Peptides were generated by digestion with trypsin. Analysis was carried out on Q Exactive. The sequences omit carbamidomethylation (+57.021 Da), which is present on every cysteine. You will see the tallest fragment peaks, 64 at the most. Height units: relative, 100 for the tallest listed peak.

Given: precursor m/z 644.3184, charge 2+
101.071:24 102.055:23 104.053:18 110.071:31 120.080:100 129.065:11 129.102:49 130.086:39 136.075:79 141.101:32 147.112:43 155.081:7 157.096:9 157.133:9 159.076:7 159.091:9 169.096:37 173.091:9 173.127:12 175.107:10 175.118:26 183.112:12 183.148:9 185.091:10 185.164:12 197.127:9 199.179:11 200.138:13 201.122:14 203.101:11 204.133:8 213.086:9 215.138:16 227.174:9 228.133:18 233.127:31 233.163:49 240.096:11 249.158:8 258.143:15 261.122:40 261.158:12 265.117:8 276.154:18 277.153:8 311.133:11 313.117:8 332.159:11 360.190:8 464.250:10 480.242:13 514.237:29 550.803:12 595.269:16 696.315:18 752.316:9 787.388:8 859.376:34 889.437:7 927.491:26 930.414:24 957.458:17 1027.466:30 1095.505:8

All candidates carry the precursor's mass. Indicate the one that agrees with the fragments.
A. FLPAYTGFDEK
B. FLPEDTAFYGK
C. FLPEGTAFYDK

A (FLPAYTGFDEK).

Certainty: 99%
Explained peaks: [(102.055, "immonium E"), (120.080, "immonium F"), (129.102, "y1-H2O"), (130.086, "y1-NH3"), (136.075, "immonium Y"), (141.101, "internal PA-CO"), (147.112, "y1"), (159.076, "internal TG"), (169.096, "internal PA"), (233.163, "a2"), (258.143, "y2-H2O"), (261.158, "b2"), (265.117, "internal YT"), (276.154, "y2"), (332.159, "internal PAY"), (514.237, "y9²⁺"), (595.269, "y5"), (696.315, "y6"), (859.376, "y7"), (930.414, "y8"), (1027.466, "y9")]